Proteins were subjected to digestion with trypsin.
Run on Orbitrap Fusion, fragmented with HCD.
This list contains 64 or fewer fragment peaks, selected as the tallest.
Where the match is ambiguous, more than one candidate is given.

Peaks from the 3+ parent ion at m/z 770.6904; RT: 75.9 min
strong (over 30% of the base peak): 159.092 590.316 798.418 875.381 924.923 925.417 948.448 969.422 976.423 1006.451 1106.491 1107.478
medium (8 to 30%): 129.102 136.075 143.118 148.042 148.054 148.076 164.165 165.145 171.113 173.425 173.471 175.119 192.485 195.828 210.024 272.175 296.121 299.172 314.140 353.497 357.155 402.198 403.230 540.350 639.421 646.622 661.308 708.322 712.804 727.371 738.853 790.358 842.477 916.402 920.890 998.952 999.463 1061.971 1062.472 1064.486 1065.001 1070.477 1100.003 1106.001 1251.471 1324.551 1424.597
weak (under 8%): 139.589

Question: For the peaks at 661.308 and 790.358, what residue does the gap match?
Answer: The interval measures 129.050 and matches glutamate (E), residue mass 129.043.

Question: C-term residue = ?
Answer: Arginine (R).

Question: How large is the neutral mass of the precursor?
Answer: Mass (neutral) 2309.049 Da, computed as (m/z − 1.00728) × 3.

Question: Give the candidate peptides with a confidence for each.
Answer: VAQYVVREEEMGEEEEVER - 99%

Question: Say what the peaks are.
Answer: 175.119: y1 | 403.230: y3 | 661.308: y5 | 790.358: y6 | 976.423: y8 | 1107.478: y9 | 875.381: y14^2 | 924.923: y15^2 | 1006.451: y16^2 | 1070.477: y17^2 | 1106.001: y18^2 | 171.113: b2 | 299.172: b3 | 916.402: y15-NH3^2 | 1061.971: y17-NH3^2 | 143.118: a2 | 136.075: immonium Y | 925.417: y15^2 13C | 1062.472: y17-NH3^2 13C